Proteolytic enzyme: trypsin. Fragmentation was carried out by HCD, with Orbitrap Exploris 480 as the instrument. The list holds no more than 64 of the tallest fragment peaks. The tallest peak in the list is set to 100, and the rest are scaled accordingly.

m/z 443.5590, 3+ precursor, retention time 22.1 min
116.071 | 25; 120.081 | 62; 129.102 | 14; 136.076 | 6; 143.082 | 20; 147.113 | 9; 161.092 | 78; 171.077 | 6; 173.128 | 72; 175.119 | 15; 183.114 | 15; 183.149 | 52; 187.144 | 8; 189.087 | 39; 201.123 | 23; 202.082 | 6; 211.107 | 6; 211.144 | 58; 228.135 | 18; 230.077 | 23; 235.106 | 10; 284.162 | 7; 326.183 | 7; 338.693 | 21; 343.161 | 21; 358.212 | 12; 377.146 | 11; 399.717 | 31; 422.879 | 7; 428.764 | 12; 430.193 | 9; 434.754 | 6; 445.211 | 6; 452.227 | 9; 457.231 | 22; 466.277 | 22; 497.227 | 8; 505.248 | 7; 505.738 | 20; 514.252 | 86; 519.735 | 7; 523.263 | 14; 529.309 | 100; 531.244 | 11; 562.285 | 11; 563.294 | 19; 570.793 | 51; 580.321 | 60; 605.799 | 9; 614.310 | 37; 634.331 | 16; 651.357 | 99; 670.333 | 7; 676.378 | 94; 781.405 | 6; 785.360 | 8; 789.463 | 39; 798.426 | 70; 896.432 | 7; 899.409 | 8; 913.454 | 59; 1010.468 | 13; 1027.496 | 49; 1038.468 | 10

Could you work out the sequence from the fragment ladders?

Precursor (3+) at m/z 443.5590: neutral mass 1327.655 Da.

y ladder, read from the C-terminal end, beginning with water plus a proton (19.018):
y1 147.113: +128.095 = K
y3 466.277: +319.164 = a gap that could be R + Y
y4 580.321: +114.044 = N
y5 651.357: +71.036 = A
y6 798.426: +147.069 = F
y7 913.454: +115.028 = D
y8 1027.496: +114.042 = N
MH+ - last y ion: 301.17 = a gap of unknown composition

b ions in order from the N-terminus, measured from a proton (1.007):
b2 189.087: +188.080 = a gap that could be G + M, or S + T
b 531.244: +342.157 = a gap of unknown composition

Across the two ladders, b 189.087 to the complement of y 1027.496: 113.09 = L/I

Reading, N- to C-terminus: [188.080 Da]LNDFAN[319.164 Da]K (unresolved stretches are given as masses). Mass does not tell L from I, so L stands for either.

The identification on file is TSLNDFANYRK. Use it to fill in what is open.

188.080 Da is TS, whose residues add up to 188.080.
319.164 Da is YR, whose residues add up to 319.164.
Total: 1327.652 Da calculated, 1327.655 Da from the precursor.

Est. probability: 99%
Annotation:
m/z 147.113: y(1)
m/z 466.277: y(3)
m/z 580.321: y(4)
m/z 651.357: y(5)
m/z 326.183: y(5)^2
m/z 798.426: y(6)
m/z 399.717: y(6)^2
m/z 913.454: y(7)
m/z 457.231: y(7)^2
m/z 1027.496: y(8)
m/z 514.252: y(8)^2
m/z 570.793: y(9)^2
m/z 614.310: y(10)^2
m/z 189.087: b(2)
m/z 531.244: b(5)
m/z 129.102: y(1)-18
m/z 563.294: y(4)-17
m/z 634.331: y(5)-17
m/z 781.405: y(6)-17
m/z 896.432: y(7)-17
m/z 1010.468: y(8)-17
m/z 505.248: y(8)-18^2
m/z 505.738: y(8)-17^2
m/z 562.285: y(9)-17^2
m/z 605.799: y(10)-17^2
m/z 171.077: b(2)-18
m/z 284.162: b(3)-18
m/z 161.092: a(2)
m/z 173.128: int. SL-28
m/z 183.114: int. SL-18
m/z 201.123: int. SL
m/z 202.082: int. ND-28
m/z 228.135: int. LN
m/z 230.077: int. ND
m/z 343.161: int. LND
m/z 377.146: int. NDF
m/z 430.193: int. SLND
m/z 120.081: immonium F
m/z 136.076: immonium Y